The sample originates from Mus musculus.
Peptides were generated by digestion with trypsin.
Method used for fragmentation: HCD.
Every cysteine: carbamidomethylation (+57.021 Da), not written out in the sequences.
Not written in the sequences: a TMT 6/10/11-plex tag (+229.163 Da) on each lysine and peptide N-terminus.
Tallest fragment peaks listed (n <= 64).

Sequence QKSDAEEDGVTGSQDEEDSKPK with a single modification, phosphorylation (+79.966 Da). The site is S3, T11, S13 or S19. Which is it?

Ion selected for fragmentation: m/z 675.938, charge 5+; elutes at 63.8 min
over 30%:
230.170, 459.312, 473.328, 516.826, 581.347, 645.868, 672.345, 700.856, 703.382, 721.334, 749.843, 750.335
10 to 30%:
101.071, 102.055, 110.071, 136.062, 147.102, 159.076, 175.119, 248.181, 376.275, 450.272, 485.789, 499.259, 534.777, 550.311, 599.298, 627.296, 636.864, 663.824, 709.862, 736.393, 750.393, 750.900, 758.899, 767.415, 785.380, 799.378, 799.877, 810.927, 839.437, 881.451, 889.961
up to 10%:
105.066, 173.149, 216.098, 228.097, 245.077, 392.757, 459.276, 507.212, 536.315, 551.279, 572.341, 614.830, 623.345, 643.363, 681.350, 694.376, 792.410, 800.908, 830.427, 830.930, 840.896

The site is S3: QKS(+79.97)DAEEDGVTGSQDEEDSKPK. The assignment to S3 agrees with b6^2 at 599.298, b8^2 at 721.334 and b9^2 at 749.843, while the assignment to T11 does not. Take b6^2 at 599.298, b8^2 at 721.334 and b9^2 at 749.843: this evidence fits S3 and not S13. Ion evidence (y4^2 at 459.312, y8^2 at 703.382 and b9^2 at 749.843) fits S3, not S19.

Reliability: 99%
Interpreted peaks: 101.071 (imm(Q)), 102.055 (imm(E)), 159.076 (internal-TG), 216.098 (internal-SQ), 230.170 (cleaved tag), 245.077 (internal-ED), 376.275 (y1), 392.757 (b3-H3PO4^2), 450.272 (b4-H3PO4^2), 459.312 (y4^2), 473.328 (y2), 485.789 (b5-H3PO4^2), 499.259 (b4^2), 516.826 (y5^2), 534.777 (b5^2), 550.311 (b6-H3PO4^2), 572.341 (y6-H2O^2), 581.347 (y6^2), 599.298 (b6^2), 614.830 (b7-H3PO4^2), 636.864 (y7-H2O^2), 645.868 (y7^2), 663.824 (b7^2), 694.376 (y8-H2O^2), 700.856 (b9-H3PO4^2), 703.382 (y8^2), 721.334 (b8^2), 749.843 (b9^2), 750.393 (b10-H3PO4^2), 750.900 (b10-H3PO4^2 isotope), 758.899 (y9-NH3^2), 767.415 (y9^2), 799.378 (b10^2), 799.877 (b10^2 isotope), 800.908 (b11-H3PO4^2), 810.927 (y10^2), 830.427 (y11-H2O^2), 830.930 (y11-NH3^2), 839.437 (y11^2), 840.896 (b11-H2O^2), 881.451 (y12-NH3^2), 889.961 (y12^2)